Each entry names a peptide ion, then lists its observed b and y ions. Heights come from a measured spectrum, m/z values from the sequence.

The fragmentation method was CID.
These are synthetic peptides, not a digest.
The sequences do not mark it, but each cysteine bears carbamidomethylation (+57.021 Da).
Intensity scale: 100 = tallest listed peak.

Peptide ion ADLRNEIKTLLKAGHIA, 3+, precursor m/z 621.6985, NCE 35
- 187.071(2%) <b2>
- 199.113(1%) <y4(2+)>
- 203.139(3%) <y2>
- 298.679(1%) <y6(2+)>
- 300.155(2%) <b3>
- 340.198(3%) <y3>
- 350.175(2%) <b6(2+)>
- 355.221(3%) <y7(2+)>
- 397.219(8%) <y4>
- 406.717(2%) <b7(2+)>
- 456.257(9%) <b4>
- 462.287(17%) <y9(2+)>
- 468.257(9%) <y5>
- 470.764(9%) <b8(2+)>
- 521.288(33%) <b9(2+)>
- 526.335(14%) <y10(2+)>
- 570.299(7%) <b5>
- 577.830(55%) <b10(2+)>
- 582.877(90%) <y11(2+)>
- 596.352(100%) <y6>
- 634.372(7%) <b11(2+)>
- 647.398(3%) <y12(2+)>
- 698.420(8%) <b12(2+)>
- 699.342(42%) <b6>
- 704.420(3%) <y13(2+)>
- 709.436(34%) <y7>
- 733.938(12%) <b13(2+)>
- 762.449(6%) <b14(2+)>
- 782.470(4%) <y14(2+)>
- 812.426(46%) <b7>
- 822.520(29%) <y8>
- 830.978(60%) <b15(2+)>
- 839.012(3%) <y15(2+)>
- 887.520(3%) <b16(2+)>
- 896.526(1%) <y16(2+)>
- 923.567(26%) <y9>
- 940.521(25%) <b8>
- 1041.569(2%) <b9>
- 1051.662(3%) <y10>
- 1154.653(1%) <b10>
- 1267.737(1%) <b11>
- 1523.890(1%) <b14>

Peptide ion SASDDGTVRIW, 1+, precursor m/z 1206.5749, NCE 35
- 361.135(1%) <b4>
- 474.282(1%) <y3>
- 476.162(1%) <b5>
- 533.184(1%) <b6>
- 573.351(2%) <y4>
- 634.231(1%) <b7>
- 674.398(1%) <y5>
- 731.420(100%) <y6>
- 733.300(1%) <b8>
- 846.447(46%) <y7>
- 889.401(17%) <b9>
- 961.474(3%) <y8>
- 1002.485(10%) <b10>
- 1048.506(2%) <y9>
- 1119.543(1%) <y10>

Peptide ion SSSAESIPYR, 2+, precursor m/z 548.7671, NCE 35
- 175.071(3%) <b2>
- 175.119(3%) <y1>
- 262.103(1%) <b3>
- 333.140(4%) <b4>
- 338.182(2%) <y2>
- 382.701(1%) <y6(2+)>
- 418.219(1%) <y7(2+)>
- 435.235(100%) <y3>
- 461.735(23%) <y8(2+)>
- 462.183(23%) <b5>
- 505.251(1%) <y9(2+)>
- 635.351(35%) <y5>
- 662.299(28%) <b7>
- 759.352(1%) <b8>
- 764.394(22%) <y6>
- 835.431(7%) <y7>
- 922.415(13%) <b9>
- 922.463(13%) <y8>
- 1009.495(1%) <y9>

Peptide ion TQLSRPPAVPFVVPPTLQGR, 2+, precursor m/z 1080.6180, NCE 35
- 343.198(1%) <b3>
- 360.199(3%) <y3>
- 473.283(4%) <y4>
- 524.301(2%) <b10(2+)>
- 557.324(3%) <y10(2+)>
- 574.331(6%) <y5>
- 586.331(31%) <b5>
- 647.369(6%) <b12(2+)>
- 655.385(4%) <y12(2+)>
- 671.383(4%) <y6>
- 683.383(5%) <b6>
- 739.430(3%) <y14(2+)>
- 745.430(3%) <b14(2+)>
- 768.436(60%) <y7>
- 780.436(4%) <b7>
- 787.956(10%) <y15(2+)>
- 844.480(3%) <b16(2+)>
- 851.473(14%) <b8>
- 866.007(7%) <y16(2+)>
- 867.505(9%) <y8>
- 909.523(11%) <y17(2+)>
- 950.542(19%) <b9>
- 966.065(12%) <y18(2+)>
- 966.573(21%) <y9>
- 993.562(9%) <b19(2+)>
- 1047.595(28%) <b10>
- 1113.641(6%) <y10>
- 1194.663(11%) <b11>
- 1210.694(64%) <y11>
- 1293.731(17%) <b12>
- 1309.763(13%) <y12>
- 1380.800(9%) <y13>
- 1392.800(68%) <b13>
- 1477.853(8%) <y14>
- 1489.853(2%) <b14>
- 1574.905(100%) <y15>
- 1687.953(3%) <b16>
- 1731.006(1%) <y16>
- 1801.037(3%) <b17>
- 1929.096(1%) <b18>
- 1986.117(7%) <b19>

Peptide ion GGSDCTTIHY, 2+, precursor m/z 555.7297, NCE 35
- 182.081(33%) <y1>
- 202.082(10%) <b3>
- 317.109(35%) <b4>
- 319.140(66%) <y2>
- 397.679(15%) <y6(2+)>
- 432.224(32%) <y3>
- 455.192(37%) <y7(2+)>
- 465.193(96%) <b9(2+)>
- 477.140(34%) <b5>
- 498.708(70%) <y8(2+)>
- 527.219(21%) <y9(2+)>
- 533.272(100%) <y4>
- 578.188(20%) <b6>
- 634.320(75%) <y5>
- 679.235(5%) <b7>
- 792.319(28%) <b8>
- 794.350(77%) <y6>
- 909.377(35%) <y7>
- 929.378(63%) <b9>
- 996.409(6%) <y8>

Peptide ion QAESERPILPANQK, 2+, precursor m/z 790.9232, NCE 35
- 275.171(1%) <y2>
- 329.146(5%) <b3>
- 389.214(9%) <y3>
- 416.178(1%) <b4>
- 440.766(1%) <y8(2+)>
- 456.233(1%) <b8(2+)>
- 460.251(2%) <y4>
- 518.817(7%) <y9(2+)>
- 545.220(3%) <b5>
- 557.304(91%) <y5>
- 561.301(1%) <b10(2+)>
- 583.338(2%) <y10(2+)>
- 596.820(1%) <b11(2+)>
- 626.854(18%) <y11(2+)>
- 653.841(11%) <b12(2+)>
- 670.388(22%) <y6>
- 691.375(12%) <y12(2+)>
- 701.321(13%) <b6>
- 717.870(18%) <b13(2+)>
- 880.525(15%) <y8>
- 911.458(21%) <b8>
- 1024.542(100%) <b9>
- 1036.626(13%) <y9>
- 1121.595(3%) <b10>
- 1165.669(3%) <y10>
- 1192.632(12%) <b11>
- 1252.701(6%) <y11>
- 1306.675(12%) <b12>
- 1381.743(3%) <y12>
- 1434.734(8%) <b13>
- 1452.781(4%) <y13>

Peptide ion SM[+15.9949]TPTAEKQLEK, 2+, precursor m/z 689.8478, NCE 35
- 235.075(18%) <b2>
- 276.155(6%) <y2>
- 336.122(21%) <b3>
- 389.239(16%) <y3>
- 423.240(2%) <y7(2+)>
- 433.175(10%) <b4>
- 495.732(5%) <b9(2+)>
- 517.298(17%) <y4>
- 522.290(52%) <y9(2+)>
- 534.223(6%) <b5>
- 552.274(6%) <b10(2+)>
- 572.814(71%) <y10(2+)>
- 605.260(15%) <b6>
- 616.795(27%) <b11(2+)>
- 645.393(46%) <y5>
- 646.332(37%) <y11(2+)>
- 734.303(4%) <b7>
- 774.436(16%) <y6>
- 845.473(13%) <y7>
- 862.398(12%) <b8>
- 946.520(14%) <y8>
- 990.456(26%) <b9>
- 1043.573(100%) <y9>
- 1103.540(15%) <b10>
- 1144.621(25%) <y10>
- 1232.583(22%) <b11>

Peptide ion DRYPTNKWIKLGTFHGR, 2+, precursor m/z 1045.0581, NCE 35
- 369.199(1%) <y3>
- 435.199(1%) <b3>
- 458.262(1%) <y8(2+)>
- 516.268(1%) <y4>
- 531.262(1%) <b8(2+)>
- 532.251(1%) <b4>
- 617.315(1%) <y5>
- 633.299(1%) <b5>
- 674.337(2%) <y6>
- 708.393(1%) <b11(2+)>
- 728.912(1%) <y12(2+)>
- 747.342(2%) <b6>
- 779.436(1%) <y13(2+)>
- 787.421(3%) <y7>
- 787.428(3%) <b13(2+)>
- 827.962(2%) <y14(2+)>
- 875.437(2%) <b7>
- 909.494(4%) <y15(2+)>
- 915.516(4%) <y8>
- 929.492(5%) <b15(2+)>
- 958.002(6%) <b16(2+)>
- 987.545(100%) <y16(2+)>
- 1028.600(7%) <y9>
- 1061.516(1%) <b8>
- 1174.600(2%) <b9>
- 1214.679(3%) <y10>
- 1302.695(3%) <b10>
- 1342.774(2%) <y11>
- 1415.779(1%) <b11>
- 1456.817(1%) <y12>
- 1472.801(1%) <b12>
- 1557.865(1%) <y13>
- 1573.849(1%) <b13>
- 1654.918(4%) <y14>
- 1720.917(1%) <b14>
- 1817.981(3%) <y15>
- 1857.976(1%) <b15>
- 1914.997(3%) <b16>

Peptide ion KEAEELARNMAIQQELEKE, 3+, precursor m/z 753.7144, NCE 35
- 258.145(5%) <b2>
- 259.645(1%) <y4(2+)>
- 276.155(9%) <y2>
- 294.137(1%) <b5(2+)>
- 329.182(2%) <b3>
- 386.198(3%) <b7(2+)>
- 388.195(1%) <y6(2+)>
- 405.198(5%) <y3>
- 452.225(3%) <y7(2+)>
- 458.225(3%) <b4>
- 464.248(5%) <b8(2+)>
- 508.767(3%) <y8(2+)>
- 518.282(8%) <y4>
- 521.270(4%) <b9(2+)>
- 544.285(5%) <y9(2+)>
- 586.790(7%) <b10(2+)>
- 587.267(5%) <b5>
- 622.309(26%) <b11(2+)>
- 647.325(9%) <y5>
- 666.827(13%) <y11(2+)>
- 678.851(24%) <b12(2+)>
- 700.351(4%) <b6>
- 742.880(7%) <b13(2+)>
- 744.877(31%) <y12(2+)>
- 771.388(1%) <b7>
- 775.383(7%) <y6>
- 780.396(7%) <y13(2+)>
- 806.909(15%) <b14(2+)>
- 836.938(12%) <y14(2+)>
- 871.431(30%) <b15(2+)>
- 901.459(20%) <y15(2+)>
- 903.442(10%) <y7>
- 927.973(35%) <b16(2+)>
- 965.981(12%) <y16(2+)>
- 992.494(82%) <b17(2+)>
- 1001.499(65%) <y17(2+)>
- 1016.526(11%) <y8>
- 1041.532(1%) <b9>
- 1056.541(38%) <b18(2+)>
- 1066.020(100%) <y18(2+)>
- 1087.563(7%) <y9>
- 1172.573(2%) <b10>
- 1218.604(1%) <y10>
- 1243.610(4%) <b11>
- 1332.646(3%) <y11>
- 1356.694(8%) <b12>
- 1484.753(2%) <b13>

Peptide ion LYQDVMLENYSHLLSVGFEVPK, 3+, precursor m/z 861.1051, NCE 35
- 244.166(2%) <y2>
- 277.155(3%) <b2>
- 310.176(1%) <y5(2+)>
- 338.687(1%) <y6(2+)>
- 343.234(6%) <y3>
- 388.221(2%) <y7(2+)>
- 405.213(5%) <b3>
- 472.277(3%) <y4>
- 488.279(2%) <y9(2+)>
- 520.240(5%) <b4>
- 544.821(1%) <y10(2+)>
- 613.351(14%) <y11(2+)>
- 619.309(25%) <b5>
- 619.345(25%) <y5>
- 656.867(2%) <y12(2+)>
- 676.366(41%) <y6>
- 738.398(12%) <y13(2+)>
- 747.340(18%) <b12(2+)>
- 750.349(8%) <b6>
- 775.435(19%) <y7>
- 795.420(21%) <y14(2+)>
- 803.882(19%) <b13(2+)>
- 863.433(1%) <b7>
- 903.940(8%) <b15(2+)>
- 916.483(39%) <y16(2+)>
- 953.474(8%) <b16(2+)>
- 975.551(12%) <y9>
- 981.985(100%) <b17(2+)>
- 982.003(100%) <y17(2+)>
- 992.476(6%) <b8>
- 1031.537(11%) <y18(2+)>
- 1055.519(4%) <b18(2+)>
- 1089.051(55%) <y19(2+)>
- 1106.519(3%) <b9>
- 1120.041(7%) <b19(2+)>
- 1153.080(77%) <y20(2+)>
- 1169.575(25%) <b20(2+)>
- 1218.101(4%) <b21(2+)>
- 1225.694(2%) <y11>
- 1234.612(6%) <y21(2+)>
- 1269.582(2%) <b10>
- 1312.726(1%) <y12>
- 1356.614(2%) <b11>
- 1475.789(3%) <y13>
- 1493.673(1%) <b12>
- 1589.832(1%) <y14>
- 1606.757(2%) <b13>
- 1719.841(2%) <b14>
- 1806.873(1%) <b15>
- 1905.942(2%) <b16>
- 1962.963(1%) <b17>
- 1962.999(1%) <y17>